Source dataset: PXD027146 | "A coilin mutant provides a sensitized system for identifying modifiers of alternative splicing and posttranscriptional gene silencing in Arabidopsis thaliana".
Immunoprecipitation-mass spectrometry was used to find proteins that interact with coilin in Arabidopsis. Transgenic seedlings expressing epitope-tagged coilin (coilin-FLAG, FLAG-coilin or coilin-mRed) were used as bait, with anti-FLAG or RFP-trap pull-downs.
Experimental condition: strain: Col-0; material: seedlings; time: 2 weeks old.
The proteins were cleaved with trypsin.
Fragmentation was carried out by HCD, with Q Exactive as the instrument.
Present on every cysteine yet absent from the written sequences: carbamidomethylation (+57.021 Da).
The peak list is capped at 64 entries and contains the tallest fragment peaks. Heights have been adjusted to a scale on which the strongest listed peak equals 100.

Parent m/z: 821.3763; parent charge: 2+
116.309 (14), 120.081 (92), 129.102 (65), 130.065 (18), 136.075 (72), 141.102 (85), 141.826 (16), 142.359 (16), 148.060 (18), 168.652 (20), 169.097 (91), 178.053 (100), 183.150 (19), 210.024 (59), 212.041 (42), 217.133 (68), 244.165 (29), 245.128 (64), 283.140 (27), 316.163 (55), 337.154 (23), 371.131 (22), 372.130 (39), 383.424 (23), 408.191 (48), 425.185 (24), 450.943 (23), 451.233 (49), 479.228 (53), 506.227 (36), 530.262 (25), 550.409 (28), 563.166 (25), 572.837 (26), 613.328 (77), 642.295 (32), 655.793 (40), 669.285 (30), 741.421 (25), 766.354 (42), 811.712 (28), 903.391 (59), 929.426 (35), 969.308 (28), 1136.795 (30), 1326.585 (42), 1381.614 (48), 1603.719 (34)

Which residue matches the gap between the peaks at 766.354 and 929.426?
The difference is 163.072, which corresponds to tyrosine (Y), residue mass 163.063.

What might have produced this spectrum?
APFYAYYKDFDIE [99%]

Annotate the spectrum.
120.081 → F immonium
136.075 → Y immonium
141.102 → a2+
148.060 → y1+
169.097 → b2+
316.163 → b3+
408.191 → PFY internal
451.233 → a4+
479.228 → b4+
506.227 → KDFD internal
642.295 → PFYAY internal
766.354 → y6+
929.426 → y7+
1326.585 → y10+
1381.614 → b11+

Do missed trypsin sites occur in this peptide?
1 missed, following K8.

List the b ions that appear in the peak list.
b2, b3, b4 and b11.

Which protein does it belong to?
Probable xyloglucan endotransglucosylase/hydrolase protein 6 (XTH6, Q8LF99), residues 218 to 230; it is shared, with other genes numbering 6.